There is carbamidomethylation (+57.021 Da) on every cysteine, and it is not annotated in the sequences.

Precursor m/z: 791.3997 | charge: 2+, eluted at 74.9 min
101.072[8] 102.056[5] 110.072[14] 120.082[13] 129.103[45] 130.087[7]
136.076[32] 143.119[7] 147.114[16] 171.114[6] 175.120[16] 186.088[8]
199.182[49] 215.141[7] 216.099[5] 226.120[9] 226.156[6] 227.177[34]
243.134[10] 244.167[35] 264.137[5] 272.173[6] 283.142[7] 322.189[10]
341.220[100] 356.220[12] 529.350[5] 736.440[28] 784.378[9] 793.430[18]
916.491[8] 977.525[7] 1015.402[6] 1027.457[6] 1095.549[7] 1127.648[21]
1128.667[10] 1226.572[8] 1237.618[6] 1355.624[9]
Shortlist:
1) ILEMDEDPQGLPPK, very high, 99%
Modifications: none
Theoretical neutral mass: 1580.7756 Da
Explained intensity: 67%
Backbone bonds with an ion: 6 of 13
Protein match: Glycerol-3-phosphate dehydrogenase (GUT2, A0A1D8PMP1)
Protein positions: 290-303
Residues whose order the peaks leave open: M4-D7, P8-L11
Fragment matches: 101.072 = Q immonium | 102.056 = E immonium | 129.103 = y1-H2O+ | 130.087 = y1-NH3+ | 143.119 = GL-CO internal | 147.114 = y1+ | 171.114 = GL internal | 186.088 = QG internal | 199.182 = a2+ | 215.141 = LE-CO internal | 226.120 = PQ internal | 226.156 = y2-H2O+ | 227.177 = b2+ | 243.134 = LE internal | 244.167 = y2+ | 283.142 = PQG internal | 341.220 = y3+ | 356.220 = b3+ | 736.440 = y7+ | 1226.572 = y11+ | 1355.624 = y12+

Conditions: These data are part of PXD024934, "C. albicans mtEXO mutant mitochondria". Taxon: Candida albicans. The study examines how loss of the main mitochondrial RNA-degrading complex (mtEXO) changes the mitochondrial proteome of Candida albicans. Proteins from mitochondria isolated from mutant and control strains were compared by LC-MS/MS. Recorded for this sample: material: isolated mitochondria; extract: FASP trypsin digest. Digestion of the proteins employed trypsin. Setup: LTQ Orbitrap Elite, HCD.